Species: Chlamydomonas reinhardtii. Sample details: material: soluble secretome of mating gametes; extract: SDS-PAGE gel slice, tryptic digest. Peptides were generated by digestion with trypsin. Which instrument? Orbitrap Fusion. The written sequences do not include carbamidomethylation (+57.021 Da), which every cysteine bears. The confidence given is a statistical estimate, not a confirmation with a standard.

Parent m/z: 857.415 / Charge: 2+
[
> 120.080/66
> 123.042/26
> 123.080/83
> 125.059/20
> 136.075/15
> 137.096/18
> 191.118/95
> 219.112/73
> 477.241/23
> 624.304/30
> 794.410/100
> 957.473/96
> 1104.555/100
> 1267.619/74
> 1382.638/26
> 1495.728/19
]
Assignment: AFLDYFYGLFSTNR
Confidence in the match: 0.99
Modified residues: none
Formula: C83H112N18O22
Calculated monoisotopic mass: 1712.8199 Da
Intensity explained: 83%
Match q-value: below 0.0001
Source protein: Uncharacterized protein (CHLRE_07g316000v5, A8I6D1)
Protein positions: 10-23
Organism: Chlamydomonas reinhardtii
Stretches of unproven order: A1-F2, G8-L9, S11-R14
Fragment annotation: 120.080 imm. F | 136.075 imm. Y | 191.118 a2 | 219.112 b2 | 477.241 y4 | 624.304 y5 | 794.410 y7 | 957.473 y8 | 1104.555 y9 | 1267.619 y10 | 1382.638 y11 | 1495.728 y12